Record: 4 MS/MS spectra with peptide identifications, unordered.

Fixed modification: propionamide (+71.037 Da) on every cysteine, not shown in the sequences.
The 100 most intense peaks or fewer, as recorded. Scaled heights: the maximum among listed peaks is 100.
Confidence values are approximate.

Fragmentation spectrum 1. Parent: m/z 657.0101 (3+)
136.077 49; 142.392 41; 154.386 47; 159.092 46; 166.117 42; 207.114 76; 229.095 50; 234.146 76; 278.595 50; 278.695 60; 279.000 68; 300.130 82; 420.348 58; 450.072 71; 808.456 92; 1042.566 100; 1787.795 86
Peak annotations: [(234.146, "y2"), (808.456, "y7"), (1042.566, "y9"), (229.095, "b2"), (300.130, "b3")]
Hits: {"NNAASEGVLASFFNSLLSK": "90%"}
Mods: none | Chemical formula: C87H137N23O29 | Precursor mass error: +6.7 ppm | Protein: Cytoplasmic dynein 1 light intermediate chain 2 (DYNC1LI2, O43237) | Order not fixed by the main ion series: A4-A10, S11-F12, F13-L17, S18-K19

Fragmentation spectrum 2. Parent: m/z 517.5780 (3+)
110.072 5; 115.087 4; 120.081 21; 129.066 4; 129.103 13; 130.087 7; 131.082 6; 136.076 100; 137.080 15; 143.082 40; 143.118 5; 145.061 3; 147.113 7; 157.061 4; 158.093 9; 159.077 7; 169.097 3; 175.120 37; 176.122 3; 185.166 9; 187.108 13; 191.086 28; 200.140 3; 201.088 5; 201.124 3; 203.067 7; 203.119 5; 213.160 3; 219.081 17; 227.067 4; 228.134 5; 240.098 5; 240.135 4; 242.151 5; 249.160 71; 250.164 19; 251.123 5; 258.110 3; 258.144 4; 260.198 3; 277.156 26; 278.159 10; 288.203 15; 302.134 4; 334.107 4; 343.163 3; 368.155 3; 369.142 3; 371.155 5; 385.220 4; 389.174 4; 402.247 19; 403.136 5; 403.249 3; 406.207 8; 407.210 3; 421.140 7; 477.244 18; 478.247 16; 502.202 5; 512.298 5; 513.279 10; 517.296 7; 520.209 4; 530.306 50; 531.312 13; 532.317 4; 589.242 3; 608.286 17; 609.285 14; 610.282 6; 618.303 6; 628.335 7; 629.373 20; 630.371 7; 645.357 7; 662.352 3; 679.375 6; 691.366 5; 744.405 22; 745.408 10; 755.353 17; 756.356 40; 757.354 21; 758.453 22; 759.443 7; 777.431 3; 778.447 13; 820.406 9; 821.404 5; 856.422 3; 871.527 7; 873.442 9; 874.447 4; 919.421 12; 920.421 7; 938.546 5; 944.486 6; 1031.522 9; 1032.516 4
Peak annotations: [(175.120, "y1"), (288.203, "y2"), (402.247, "y3"), (530.306, "y4"), (629.373, "y5"), (744.405, "y6"), (873.442, "y7"), (944.486, "y8"), (1031.522, "y9"), (219.081, "b2"), (421.140, "b4"), (520.209, "b5"), (158.093, "y1-NH3"), (385.220, "y3-NH3"), (512.298, "y4-H2O"), (513.279, "y4-NH3"), (856.422, "y7-NH3"), (403.136, "b4-H2O"), (502.202, "b5-H2O"), (191.086, "a2"), (240.135, "int. VSA-H2O"), (258.144, "int. VSA"), (302.134, "int. SDV"), (334.107, "int. MSD"), (343.163, "int. DVQ"), (176.122, "y1 isotope"), (403.249, "y3 isotope"), (531.312, "y4 isotope"), (532.317, "y4 2nd isotope"), (630.371, "y5 isotope"), (745.408, "y6 isotope"), (874.447, "y7 isotope")]
Hits: {"SMSDVSAEDVQNLR": "99%"}
Mods: none | Chemical formula: C61H103N19O26S | Precursor mass error: +5.1 ppm | Protein: LIM domain only protein 7 (LMO7, Q8WWI1) | Order not fixed by the main ion series: S1-M2, S3-D4

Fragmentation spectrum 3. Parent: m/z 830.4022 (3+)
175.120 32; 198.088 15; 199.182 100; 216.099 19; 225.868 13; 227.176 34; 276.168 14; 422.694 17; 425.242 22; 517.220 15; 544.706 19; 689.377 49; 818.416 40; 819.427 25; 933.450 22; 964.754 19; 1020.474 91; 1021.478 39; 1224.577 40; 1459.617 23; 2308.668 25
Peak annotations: [(175.120, "y1"), (276.168, "y2"), (689.377, "y6"), (818.416, "y7"), (933.450, "y8"), (1020.474, "y9"), (1224.577, "y11"), (227.176, "b2"), (425.242, "b4-H2O"), (199.182, "a2"), (198.088, "int. SQ-H2O"), (216.099, "int. SQ"), (1021.478, "y9 isotope")]
Hits: {"LIESLSQM(+15.99)LSM(+15.99)GFSDEGGWLTR": "90%"}
Mods: oxidation on M8 and oxidation on M11 | Chemical formula: C107H169N27O37S2 | Precursor mass error: +9.4 ppm | Protein: Sequestosome-1 (SQSTM1, Q13501) | Order not fixed by the main ion series: E3-M11, G12-F13, G17-L20

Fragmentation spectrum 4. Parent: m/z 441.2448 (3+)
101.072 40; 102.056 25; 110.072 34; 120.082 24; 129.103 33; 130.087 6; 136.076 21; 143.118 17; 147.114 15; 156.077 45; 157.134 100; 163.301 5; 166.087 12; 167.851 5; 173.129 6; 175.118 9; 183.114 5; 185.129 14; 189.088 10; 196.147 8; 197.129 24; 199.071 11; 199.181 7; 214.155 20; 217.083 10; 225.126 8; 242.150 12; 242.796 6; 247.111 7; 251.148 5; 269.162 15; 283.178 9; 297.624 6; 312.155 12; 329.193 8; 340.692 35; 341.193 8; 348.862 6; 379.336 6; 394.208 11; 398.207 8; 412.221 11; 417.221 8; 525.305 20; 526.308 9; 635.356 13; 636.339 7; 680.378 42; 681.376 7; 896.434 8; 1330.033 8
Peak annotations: [(156.077, "y1"), (269.162, "y2"), (398.207, "y3"), (680.378, "y6"), (340.692, "y6²⁺"), (185.129, "b2"), (157.134, "a2"), (283.178, "int. PGK"), (412.221, "int. EPGK"), (525.305, "int. PGKEI"), (101.072, "Imm-Q"), (102.056, "Imm-E"), (110.072, "Imm-H"), (341.193, "y6²⁺ isotope"), (526.308, "int. PGKEI isotope"), (681.376, "y6 isotope")]
Hits: {"ALQLSEPGKEIH": "99%"}
Mods: none | Chemical formula: C58H96N16O19 | Precursor mass error: +6.7 ppm | Protein: Transmembrane protein 126A (TMEM126A, Q9H061) | Order not fixed by the main ion series: A1-L2, Q3-E6, P7-K9

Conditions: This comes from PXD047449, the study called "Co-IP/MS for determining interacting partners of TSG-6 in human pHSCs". The sample was prepared from Homo sapiens. Conditions of this sample: material: primary hepatic stellate cells; treatment: recombinant His-tagged TSG-6; time: 2 h; extract: anti-His tag co-immunoprecipitation. Digestion enzyme: trypsin. Instrument used: Orbitrap Fusion. Fragmentation used: HCD.